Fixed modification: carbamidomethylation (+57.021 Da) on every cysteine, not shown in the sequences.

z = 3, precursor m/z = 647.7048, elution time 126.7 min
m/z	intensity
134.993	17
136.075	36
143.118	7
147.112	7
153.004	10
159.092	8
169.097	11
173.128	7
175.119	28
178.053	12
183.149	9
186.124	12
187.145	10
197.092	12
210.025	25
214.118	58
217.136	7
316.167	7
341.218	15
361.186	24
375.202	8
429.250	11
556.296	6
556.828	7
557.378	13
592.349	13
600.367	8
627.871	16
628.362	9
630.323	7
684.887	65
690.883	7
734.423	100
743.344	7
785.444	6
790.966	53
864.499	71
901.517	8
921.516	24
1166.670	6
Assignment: VNFLVNAAGINRDGLLVR (secure, 99%)
PTMs: none
Calculated mass: 1940.0956 Da
Precursor error: -1.5 ppm
Explained intensity: 67%
Protein: 3-oxoacyl-[acyl-carrier-protein] reductase (CBR4, Q8N4T8)
Species: Homo sapiens
Measured neutral mass: 1940.093 Da
Ions assigned:
- 175.12: y1
- 186.12: a2
- 197.09: b2-NH3
- 214.12: b2
- 361.19: b3
- 375.20: int NFL
- 556.83: y10 2+
- 557.38: y5
- 592.35: y11 2+
- 627.87: y12 2+
- 684.89: y13 2+
- 734.42: y14 2+
- 790.97: y15 2+
- 864.50: y16 2+
- 921.52: y17 2+
- 1166.67: y11-NH3

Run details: The study's record names Homo sapiens and Mus musculus. Proteolysis was carried out with trypsin. Spectra from Q Exactive.